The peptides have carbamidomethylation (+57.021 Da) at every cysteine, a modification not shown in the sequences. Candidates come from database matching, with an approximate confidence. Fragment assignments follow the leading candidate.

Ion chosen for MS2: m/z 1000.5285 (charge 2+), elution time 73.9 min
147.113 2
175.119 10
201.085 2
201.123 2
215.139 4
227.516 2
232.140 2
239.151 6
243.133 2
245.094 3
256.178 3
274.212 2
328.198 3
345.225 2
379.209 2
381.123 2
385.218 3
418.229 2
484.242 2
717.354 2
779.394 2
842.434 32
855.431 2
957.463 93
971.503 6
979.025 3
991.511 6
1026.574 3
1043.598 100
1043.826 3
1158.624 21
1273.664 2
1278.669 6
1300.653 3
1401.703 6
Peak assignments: 175.119 (y1+ +R); 232.140 (y2+ +G); 345.225 (y3+ +L); 1043.598 (y9+); 1158.624 (y10+ +D); 1273.664 (y11+ +D); 1401.703 (y13+ +GA); 256.178 (b2+ +VR); 385.218 (b3+ +E); 842.434 (b8+); 957.463 (b9+ +D); 1300.653 (b12+ +PFV); 328.198 (y3-NH3+); 1026.574 (y9-NH3+); 239.151 (b2-NH3+); 215.139 (TL internal)
Interpretation: VRETLGADDPFVQQVLGR [0.99]
Calculated monoisotopic mass: 1999.0487 Da
Error: -3.1 ppm
Matched intensity: 85%
Species: Myxococcus xanthus
Precursor neutral mass: 1999.042 Da

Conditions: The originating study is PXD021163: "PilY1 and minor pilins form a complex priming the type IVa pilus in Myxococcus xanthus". Organism(s): Myxococcus xanthus DK 1622. Peptides were produced with trypsin as the protease. The experiment used Q Exactive as its mass spectrometer.